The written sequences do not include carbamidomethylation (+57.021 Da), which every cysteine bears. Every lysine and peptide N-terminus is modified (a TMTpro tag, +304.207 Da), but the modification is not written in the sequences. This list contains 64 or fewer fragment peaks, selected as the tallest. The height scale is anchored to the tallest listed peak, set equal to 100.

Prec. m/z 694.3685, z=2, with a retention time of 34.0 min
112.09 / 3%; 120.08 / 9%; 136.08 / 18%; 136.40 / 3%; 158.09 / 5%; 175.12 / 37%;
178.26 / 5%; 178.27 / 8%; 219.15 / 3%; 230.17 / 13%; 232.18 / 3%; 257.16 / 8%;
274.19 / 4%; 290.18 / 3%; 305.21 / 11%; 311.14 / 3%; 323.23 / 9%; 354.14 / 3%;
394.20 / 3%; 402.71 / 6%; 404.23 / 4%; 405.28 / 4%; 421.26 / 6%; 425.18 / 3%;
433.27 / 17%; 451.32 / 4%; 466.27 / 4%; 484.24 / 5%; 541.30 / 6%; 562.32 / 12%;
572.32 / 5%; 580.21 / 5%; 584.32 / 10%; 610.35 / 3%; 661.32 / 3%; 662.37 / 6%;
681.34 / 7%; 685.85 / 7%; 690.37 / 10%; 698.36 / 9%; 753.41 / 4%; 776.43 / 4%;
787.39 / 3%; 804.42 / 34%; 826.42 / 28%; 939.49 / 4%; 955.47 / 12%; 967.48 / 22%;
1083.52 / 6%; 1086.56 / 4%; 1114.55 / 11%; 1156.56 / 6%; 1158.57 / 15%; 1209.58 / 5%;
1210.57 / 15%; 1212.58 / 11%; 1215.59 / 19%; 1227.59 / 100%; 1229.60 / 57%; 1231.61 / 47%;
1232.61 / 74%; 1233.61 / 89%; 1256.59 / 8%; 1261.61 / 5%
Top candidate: QEQNYFVR - secure, 99%
Formula: C56[13C]7H95N15[15N]2O18
Theoretical neutral mass: 1386.7217 Da
Bonds covered: 7 of 7
Protein's organism: Mus musculus
Matched peaks: 175.12 = y1, 274.19 = y2, 421.26 = y3, 584.32 = y4, 698.36 = y5, 826.42 = y6, 955.47 = y7, 433.27 = b1, 562.32 = b2, 690.37 = b3, 804.42 = b4, 967.48 = b5, 1114.55 = b6, 158.09 = y1-NH3, 257.16 = y2-NH3, 404.23 = y3-NH3, 681.34 = y5-NH3, 787.39 = b4-NH3, 405.28 = a1, 662.37 = a3, 776.43 = a4, 939.49 = a5, 1086.56 = a6, 685.85 = precursor-NH3++, 425.18 = internal-NYF, 112.09 = imm(R-NH3), 120.08 = imm(F), 136.08 = imm(Y), 305.21 = cleaved tag

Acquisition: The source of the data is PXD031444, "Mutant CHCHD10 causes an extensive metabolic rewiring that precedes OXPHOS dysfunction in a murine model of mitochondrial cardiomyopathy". The sample derives from Mus musculus. Recorded for this sample: material: heart. Protease for the digest: trypsin. Instrument and fragmentation method: Orbitrap Fusion Lumos, HCD.